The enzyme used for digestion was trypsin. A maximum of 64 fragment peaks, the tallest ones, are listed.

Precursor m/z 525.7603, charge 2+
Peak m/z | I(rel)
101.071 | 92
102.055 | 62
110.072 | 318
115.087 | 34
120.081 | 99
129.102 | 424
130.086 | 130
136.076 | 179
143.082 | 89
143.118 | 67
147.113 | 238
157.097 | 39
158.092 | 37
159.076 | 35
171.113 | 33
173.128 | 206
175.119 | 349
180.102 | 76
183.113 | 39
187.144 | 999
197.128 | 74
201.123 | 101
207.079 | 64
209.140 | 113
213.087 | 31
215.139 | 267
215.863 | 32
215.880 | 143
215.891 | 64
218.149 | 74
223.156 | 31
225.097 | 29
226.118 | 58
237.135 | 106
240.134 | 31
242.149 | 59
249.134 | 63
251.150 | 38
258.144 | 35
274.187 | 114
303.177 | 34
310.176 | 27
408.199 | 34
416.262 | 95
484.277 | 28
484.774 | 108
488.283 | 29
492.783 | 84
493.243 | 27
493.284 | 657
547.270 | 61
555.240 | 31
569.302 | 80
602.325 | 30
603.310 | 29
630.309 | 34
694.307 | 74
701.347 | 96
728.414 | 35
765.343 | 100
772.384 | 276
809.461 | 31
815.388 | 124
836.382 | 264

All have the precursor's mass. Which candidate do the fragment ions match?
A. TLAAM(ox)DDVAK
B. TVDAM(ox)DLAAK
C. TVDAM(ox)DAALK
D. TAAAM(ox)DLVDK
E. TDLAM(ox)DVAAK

Candidate A, TLAAM(ox)DDVAK. Count of matched b and y ions: 7 for A, 3 for B, 2 for C, 1 for D and 2 for E.

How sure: 99%
Ions assigned: [(129.102, "y1-H2O+"), (130.086, "y1-NH3+"), (147.113, "y1+"), (187.144, "a2+"), (197.128, "b2-H2O+"), (201.123, "y2-NH3+"), (215.139, "b2+"), (218.149, "y2+"), (547.270, "y5+"), (630.309, "y6-CH4SO+"), (694.307, "y6+"), (701.347, "y7-CH4SO+"), (765.343, "y7+"), (772.384, "y8-CH4SO+"), (836.382, "y8+")]